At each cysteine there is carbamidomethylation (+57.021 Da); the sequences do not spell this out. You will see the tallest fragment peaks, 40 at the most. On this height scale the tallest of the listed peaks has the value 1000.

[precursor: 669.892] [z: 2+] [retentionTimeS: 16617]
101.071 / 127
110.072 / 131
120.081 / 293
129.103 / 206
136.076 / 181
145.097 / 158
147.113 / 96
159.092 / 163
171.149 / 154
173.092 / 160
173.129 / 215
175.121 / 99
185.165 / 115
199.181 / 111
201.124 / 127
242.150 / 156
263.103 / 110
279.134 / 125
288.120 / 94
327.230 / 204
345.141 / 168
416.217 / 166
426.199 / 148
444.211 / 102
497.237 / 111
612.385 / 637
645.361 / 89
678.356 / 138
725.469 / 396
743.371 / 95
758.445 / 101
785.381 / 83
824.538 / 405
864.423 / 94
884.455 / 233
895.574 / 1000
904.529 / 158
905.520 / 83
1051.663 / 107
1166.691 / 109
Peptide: TADGVAVIPVLQR
P(correct): 99%
PTMs: none
Chemical formula: C59H103N17O18
Monoisotopic mass: 1337.7667 Da
Bonds covered: 8 of 12
Taxon: Homo sapiens
Observed mass: 1337.769 Da
Stretches of unproven order: T1-A2, P9-Q12
Labelled peaks:
mz,ion
101.071,immonium Q
145.097,a2+
173.092,b2+
175.121,y1+
242.150,internal-LQ
288.120,b3+
345.141,b4+
416.217,a5+
426.199,b5-H2O+
444.211,b5+
497.237,b6-H2O+
612.385,y5+
725.469,y6+
824.538,y7+
895.574,y8+
905.520,b10-H2O+
1051.663,y10+
1166.691,y11+

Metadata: The sample derives from Homo sapiens. Sample conditions: extract: multidrug inhibitor bead kinase enrichment; method: 2 m monolithic silica-C18 column, Q Exactive. The spectra were recorded with HCD fragmentation.